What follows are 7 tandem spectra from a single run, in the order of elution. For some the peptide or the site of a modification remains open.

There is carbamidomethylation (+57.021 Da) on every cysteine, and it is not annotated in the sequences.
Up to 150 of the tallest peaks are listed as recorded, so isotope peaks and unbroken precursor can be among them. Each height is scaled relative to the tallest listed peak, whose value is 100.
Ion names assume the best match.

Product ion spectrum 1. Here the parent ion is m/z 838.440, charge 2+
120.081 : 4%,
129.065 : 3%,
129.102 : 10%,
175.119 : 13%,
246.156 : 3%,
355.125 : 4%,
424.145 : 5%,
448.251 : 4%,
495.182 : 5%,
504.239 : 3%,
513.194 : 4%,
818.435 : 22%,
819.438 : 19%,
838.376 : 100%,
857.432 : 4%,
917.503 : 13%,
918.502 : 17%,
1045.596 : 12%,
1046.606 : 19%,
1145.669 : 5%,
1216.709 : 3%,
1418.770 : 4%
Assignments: 175.119 [y1 +R], 448.251 [y4 +ATT], 818.435 [y8], 917.503 [y9 +V], 1045.596 [y10 +K], 857.432 [b8], 355.125 [b3-H2O], 513.194 [b5-H2O], 819.438 [y8 iso1], 918.502 [y9 iso1], 1046.606 [y10 iso1]
Candidate peptides:
#1 EQDSAVKVGEALATTR as its M+1 isotope [0.90]
Residues whose order the peaks leave open: E1-V6, G9-L12, A13-T15

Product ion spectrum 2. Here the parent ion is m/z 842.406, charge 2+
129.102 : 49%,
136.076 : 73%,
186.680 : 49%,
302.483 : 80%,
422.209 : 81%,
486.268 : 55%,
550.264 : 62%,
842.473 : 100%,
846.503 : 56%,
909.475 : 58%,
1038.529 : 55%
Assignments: 422.209 [y3 +M(ox)QK], 550.264 [y4 +Q], 909.475 [y7 +FLV], 1038.529 [y8 +E], 129.102 [y1-H2O], 486.268 [y4-CH4SO]
Candidate peptides:
#1 ETNSNVEFLVQM(ox)QK as its M+1 isotope [0.75]
#2 ETN(deam)SNVEFLVQM(ox)QK [0.10]
#3 ETNSN(deam)VEFLVQM(ox)QK [0.05]
The 1 Da shift has two readings: isotope or deamidation.

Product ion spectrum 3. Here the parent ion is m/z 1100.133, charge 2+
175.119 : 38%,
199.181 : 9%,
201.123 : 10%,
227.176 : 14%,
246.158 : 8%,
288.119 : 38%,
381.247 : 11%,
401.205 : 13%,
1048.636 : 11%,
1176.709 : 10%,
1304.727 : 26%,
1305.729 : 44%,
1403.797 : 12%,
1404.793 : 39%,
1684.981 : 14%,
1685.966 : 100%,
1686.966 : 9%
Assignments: 175.119 [y1 +R], 246.158 [y2 +A], 1304.727 [y11], 1403.797 [y12 +V], 1684.981 [y15 +PAL], 227.176 [b2 +LL], 199.181 [a2], 288.119 [internal SEA], 401.205 [internal LSEA], 1305.729 [y11 iso1], 1404.793 [y12 iso1]
Candidate peptides:
#1 LLSEAPALVEQTKFNVLVAR as its M+1 isotope [0.75]
#2 LLSEAPALVEQTKFN(deam)VLVAR [0.10]
The 1 Da shift has two readings: isotope or deamidation.

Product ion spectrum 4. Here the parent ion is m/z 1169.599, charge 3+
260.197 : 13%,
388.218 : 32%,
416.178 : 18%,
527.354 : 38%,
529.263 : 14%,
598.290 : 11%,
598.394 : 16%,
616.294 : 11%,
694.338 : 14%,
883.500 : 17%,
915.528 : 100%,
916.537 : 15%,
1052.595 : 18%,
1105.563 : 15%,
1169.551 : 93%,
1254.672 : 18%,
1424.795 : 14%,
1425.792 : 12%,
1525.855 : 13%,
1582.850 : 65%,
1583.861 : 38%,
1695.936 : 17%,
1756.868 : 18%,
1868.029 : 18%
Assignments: 260.197 [y2 +LK], 527.354 [y5 +PAV], 598.394 [y6 +A], 915.528 [y9 +PGY], 1052.595 [y10 +H], 1254.672 [y12 +TT], 1424.795 [y14 +GI], 1525.855 [y15 +T], 1582.850 [y16 +G], 1695.936 [y17 +I], 1868.029 [y19 +TA], 529.263 [b5], 616.294 [b6 +S], 598.290 [b6-H2O], 416.178 [internal TENA], 916.537 [y9 iso1], 1425.792 [y14 iso1], 1583.861 [y16 iso1]
Candidate peptides:
#1 LTENASLMFEINM(ox)GATAIGTGITTHPGYAPAVLK as its M+1 isotope [0.55]
#2 LTENASLM(ox)FEINMGATAIGTGITTHPGYAPAVLK as its M+1 isotope [0.35]
The site of the modification is ambiguous.

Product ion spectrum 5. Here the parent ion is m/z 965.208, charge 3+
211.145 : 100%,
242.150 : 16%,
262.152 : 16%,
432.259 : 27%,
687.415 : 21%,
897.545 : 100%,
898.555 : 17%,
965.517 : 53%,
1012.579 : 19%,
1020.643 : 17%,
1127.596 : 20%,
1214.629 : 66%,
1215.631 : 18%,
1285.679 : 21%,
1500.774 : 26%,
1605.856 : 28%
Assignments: 262.152 [y2 +SR], 432.259 [y4 +AV], 687.415 [y7 +AAL], 897.545 [y9 +PI], 1012.579 [y10 +D], 1127.596 [y11 +D], 1214.629 [y12 +S], 1285.679 [y13 +A], 1500.774 [y15 +TN], 242.150 [b2 +LQ], 1020.643 [b9], 211.145 [internal LP], 898.555 [y9 iso1], 1215.631 [y12 iso1]
Candidate peptides:
#1 LQKLDLPLVVATTTNASDDPIAALAVSR as its M+1 isotope [0.90]
Residues whose order the peaks leave open: L1-Q2, K3-V9, V10-T13, T14-N15, P20-I21, A22-L24, A25-V26, S27-R28

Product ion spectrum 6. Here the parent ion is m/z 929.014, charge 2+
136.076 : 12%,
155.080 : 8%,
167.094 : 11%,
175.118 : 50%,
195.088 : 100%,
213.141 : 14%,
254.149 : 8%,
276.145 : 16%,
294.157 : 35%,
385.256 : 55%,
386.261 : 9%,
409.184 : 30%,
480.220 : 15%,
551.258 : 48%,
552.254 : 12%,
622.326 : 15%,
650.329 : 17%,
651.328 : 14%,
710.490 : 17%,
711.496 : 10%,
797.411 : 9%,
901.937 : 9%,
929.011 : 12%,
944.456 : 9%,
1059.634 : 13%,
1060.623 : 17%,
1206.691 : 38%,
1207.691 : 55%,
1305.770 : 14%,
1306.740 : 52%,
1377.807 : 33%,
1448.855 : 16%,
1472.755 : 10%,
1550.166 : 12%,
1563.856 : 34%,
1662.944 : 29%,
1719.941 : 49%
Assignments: 175.118 [y1 +R], 385.256 [y3 +PL], 710.490 [y6 +IVI], 1059.634 [y9 +FSD], 1206.691 [y10 +F], 1305.770 [y11 +V], 195.088 [b2 +HG], 294.157 [b3 +V], 409.184 [b4 +D], 480.220 [b5 +A], 551.258 [b6 +A], 650.329 [b7 +V], 944.456 [b9 +FF], 276.145 [b3-H2O], 167.094 [a2], 386.261 [y3 iso1], 651.328 [b7 iso1], 711.496 [y6 iso1], 1207.691 [y10 iso1]
Candidate peptides:
#1 HGVDAAVFFSDIVIPLR as its M+1 isotope [0.99]
Residues whose order the peaks leave open: H1-G2, S10-D11, I12-I14, P15-L16

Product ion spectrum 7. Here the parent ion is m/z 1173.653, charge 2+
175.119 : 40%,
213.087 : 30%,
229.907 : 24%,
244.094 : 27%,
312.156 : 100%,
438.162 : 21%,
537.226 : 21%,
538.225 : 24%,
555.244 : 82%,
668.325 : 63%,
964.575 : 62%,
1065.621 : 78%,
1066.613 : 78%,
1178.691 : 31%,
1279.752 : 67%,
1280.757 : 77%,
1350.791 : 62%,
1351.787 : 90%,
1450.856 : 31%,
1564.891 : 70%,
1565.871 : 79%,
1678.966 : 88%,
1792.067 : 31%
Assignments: 175.119 [y1 +R], 964.575 [y10], 1065.621 [y11 +T], 1178.691 [y12 +L], 1279.752 [y13 +T], 1350.791 [y14 +A], 1564.891 [y16 +DV], 244.094 [b2 +EN], 555.244 [b5 +PDV], 668.325 [b6 +I], 438.162 [b4-H2O], 537.226 [b5-H2O], 213.087 [internal PD], 312.156 [internal PDV], 538.225 [b5-H2O iso1], 1280.757 [y13 iso1], 1351.787 [y14 iso1]
Candidate peptides:
#1 ENPDVIIDVATLTGAIVAALGHR as its M+1 isotope [0.90]
Residues whose order the peaks leave open: E1-N2, P3-V5, D8-V9, G14-H22

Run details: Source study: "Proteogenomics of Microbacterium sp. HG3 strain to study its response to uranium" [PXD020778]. The sample derives from Microbacterium sp. Recorded for this sample: strain: HG3. Digestion: trypsin. Spectra were acquired on Q Exactive HF.